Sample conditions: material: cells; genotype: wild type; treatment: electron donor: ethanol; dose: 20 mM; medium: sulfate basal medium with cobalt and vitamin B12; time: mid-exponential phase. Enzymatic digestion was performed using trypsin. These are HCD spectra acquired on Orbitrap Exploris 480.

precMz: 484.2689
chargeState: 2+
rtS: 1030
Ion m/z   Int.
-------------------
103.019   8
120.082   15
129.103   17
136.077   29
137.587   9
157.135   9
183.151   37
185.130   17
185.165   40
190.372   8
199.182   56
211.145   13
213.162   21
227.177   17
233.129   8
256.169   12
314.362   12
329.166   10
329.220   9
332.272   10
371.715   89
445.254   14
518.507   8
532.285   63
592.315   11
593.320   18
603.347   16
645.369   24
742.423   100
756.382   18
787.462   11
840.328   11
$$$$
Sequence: VLYPYANK
Conf.: high
Precursor error: +6.0 ppm
Share of listed intensity explained: 16%
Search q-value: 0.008
Protein: 1-(5-phosphoribosyl)-5-[(5-phosphoribosylamino)methylideneamino] imidazole-4-carboxamide isomerase (hisA, A0A4P6HKC4)
Position in protein: 207-214
Precursor neutral mass: 966.523 Da
Order taken from the database: V1-L2, P4-K8
Assigned peaks:
129.10: y1-H2O
136.08: Imm-Y
185.17: a2
213.16: b2
592.32: y5